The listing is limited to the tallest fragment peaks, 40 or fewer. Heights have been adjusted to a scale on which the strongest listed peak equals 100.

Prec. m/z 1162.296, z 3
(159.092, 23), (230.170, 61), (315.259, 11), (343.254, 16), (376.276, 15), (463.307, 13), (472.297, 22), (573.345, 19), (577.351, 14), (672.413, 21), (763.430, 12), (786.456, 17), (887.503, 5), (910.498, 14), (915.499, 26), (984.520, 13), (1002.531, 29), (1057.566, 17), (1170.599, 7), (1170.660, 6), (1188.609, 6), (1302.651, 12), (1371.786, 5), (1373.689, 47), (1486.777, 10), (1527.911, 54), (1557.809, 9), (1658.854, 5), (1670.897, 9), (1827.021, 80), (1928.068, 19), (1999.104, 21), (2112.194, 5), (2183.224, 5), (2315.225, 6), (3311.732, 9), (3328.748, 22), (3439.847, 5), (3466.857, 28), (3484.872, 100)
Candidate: [TMT6plex]-IETVNESWNALATPSDK[TMT6plex]LFFWNSK[TMT6plex], 99%
Chemical formula: C153[13C]12H249N34[15N]3O45; Matched intensity: 91%; Backbone bonds with an ion: 21 of 23; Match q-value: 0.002; Protein match: Cytoplasmic aconitate hydratase (ACO1, P21399); Position in protein: 616-639; Species: Homo sapiens; Neutral mass: 3483.866 Da; Residues whose order the peaks leave open: P14-D16
Peaks accounted for:
(159.092, 23) immonium W, (230.170, 61) whole tag, (315.259, 11) a1, (343.254, 16) b1, (376.276, 15) y1, (463.307, 13) y2, (472.297, 22) b2, (573.345, 19) b3, (577.351, 14) y3, (672.413, 21) b4, (763.430, 12) y4, (786.456, 17) b5, (887.503, 5) a6, (910.498, 14) y5, (915.499, 26) b6, (984.520, 13) b7-H2O, (1002.531, 29) b7, (1057.566, 17) y6, (1170.599, 7) b8-H2O, (1170.660, 6) y7, (1188.609, 6) b8, (1302.651, 12) b9, (1371.786, 5) ?, (1373.689, 47) b10, (1486.777, 10) b11, (1527.911, 54) y8, (1557.809, 9) b12, (1658.854, 5) b13, (1670.897, 9) ?, (1827.021, 80) y11, (1928.068, 19) y12, (1999.104, 21) y13, (2112.194, 5) y14, (2183.224, 5) y15, (2315.225, 6) b17, (3311.732, 9) ?, (3328.748, 22) ?, (3439.847, 5) ?, (3466.857, 28) ?, (3484.872, 100) precursor

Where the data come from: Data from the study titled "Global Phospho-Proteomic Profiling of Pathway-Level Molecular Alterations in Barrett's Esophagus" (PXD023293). The biological material was derived from Homo sapiens. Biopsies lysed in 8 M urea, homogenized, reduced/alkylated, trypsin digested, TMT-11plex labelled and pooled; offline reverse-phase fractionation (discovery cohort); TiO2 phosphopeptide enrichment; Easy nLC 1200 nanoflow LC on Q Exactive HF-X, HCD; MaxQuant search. Sample details: material: esophageal biopsy; multiplexed: Barrett's esophagus, paired adjacent normal and non-Barrett's control biopsies. Digestion: trypsin. Acquisition instrument: Q Exactive HF-X. The software merged each recognised isotope cluster into one peak at charge 1.